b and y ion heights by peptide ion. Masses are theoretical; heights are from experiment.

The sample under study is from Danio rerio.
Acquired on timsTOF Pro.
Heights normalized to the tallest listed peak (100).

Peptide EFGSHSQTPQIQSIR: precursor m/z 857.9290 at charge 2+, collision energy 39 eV
375.235 100 y3
421.172 47 b4
503.294 75 y4
558.231 87 b5
616.378 46 y5
645.263 25 b6
773.321 57 b7
841.489 86 y7
874.369 39 b8
942.537 65 y8
971.422 47 b9
1070.595 47 y9
1099.480 27 b10
1157.627 27 y10
1212.564 14 b11
1340.623 11 b12

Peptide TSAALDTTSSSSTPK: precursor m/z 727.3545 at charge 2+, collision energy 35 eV
260.124 50 b3
331.161 63 b4
345.213 87 y3
444.245 37 b5
559.272 19 b6
606.309 17 y6
693.341 61 y7
794.389 81 y8
895.437 81 y9
1010.464 100 y10

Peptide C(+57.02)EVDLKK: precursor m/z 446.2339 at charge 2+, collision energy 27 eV
275.208 36 y2
290.081 16 b2
388.292 61 y3
389.149 37 b3
503.319 100 y4
504.176 40 b4
602.387 27 y5
617.260 8 b5
731.430 7 y6
745.355 19 b6

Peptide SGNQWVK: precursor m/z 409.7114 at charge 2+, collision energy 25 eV
246.181 69 y2
259.104 71 b3
387.162 32 b4
432.261 79 y3
560.319 35 y4
573.242 29 b5
672.310 65 b6
674.362 100 y5
731.383 50 y6

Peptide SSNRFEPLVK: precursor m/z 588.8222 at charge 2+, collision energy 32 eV
246.181 41 y2
359.265 23 y3
445.215 22 b4
456.318 68 y4
585.361 17 y5
592.284 37 b5
721.326 100 b6
732.429 13 y6
818.379 43 b7
931.463 61 b8
1002.573 6 y8
1030.532 23 b9